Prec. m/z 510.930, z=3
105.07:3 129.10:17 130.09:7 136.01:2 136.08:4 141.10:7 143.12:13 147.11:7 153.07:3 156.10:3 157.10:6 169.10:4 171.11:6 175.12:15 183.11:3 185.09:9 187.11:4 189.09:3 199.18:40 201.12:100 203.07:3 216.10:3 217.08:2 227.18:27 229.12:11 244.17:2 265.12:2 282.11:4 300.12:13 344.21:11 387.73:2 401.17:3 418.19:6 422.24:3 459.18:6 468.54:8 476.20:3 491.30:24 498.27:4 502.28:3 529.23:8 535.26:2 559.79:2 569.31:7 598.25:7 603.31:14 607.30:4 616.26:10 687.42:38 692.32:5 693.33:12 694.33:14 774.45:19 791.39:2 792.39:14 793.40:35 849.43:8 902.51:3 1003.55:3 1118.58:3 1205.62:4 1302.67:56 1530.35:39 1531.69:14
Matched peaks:
175.12,y1
491.30,y4
687.42,y6
344.21,y6(2+)
774.45,y7
387.73,y7(2+)
902.51,y8
1003.55,y9
502.28,y9(2+)
1118.58,y10
559.79,y10(2+)
1205.62,y11
603.31,y11(2+)
1302.67,y12
229.12,b2
201.12,a2
157.10,int. PS-28
169.10,int. VS-18
185.09,int. PS
187.11,int. VS
189.09,int. ST
203.07,int. SD
216.10,int. QS
217.08,int. DT
282.11,int. PSD-18
300.12,int. PSD
401.17,int. PSDT
529.23,int. PSDTQ
616.26,int. PSDTQS
Leading candidate: DIPSDTQSPVSTKR
Conf.: secure
Other candidates: n/a
Chemical formula: C63H107N19O25
Explained intensity: 53%
Backbone bonds with an ion: 9 of 13
From protein: Myb-binding protein 1A (Mybbp1a, Q7TPV4)
Residues: 1157-1170
Protein's organism: Mus musculus

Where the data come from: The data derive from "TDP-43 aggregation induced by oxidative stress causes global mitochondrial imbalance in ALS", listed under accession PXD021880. The sample was taken from Mus musculus. Digestion protease: trypsin. Instrument | Q Exactive HF. These are deconvoluted peaks, so an ion of higher charge, the precursor included, can appear at its 1+ m/z.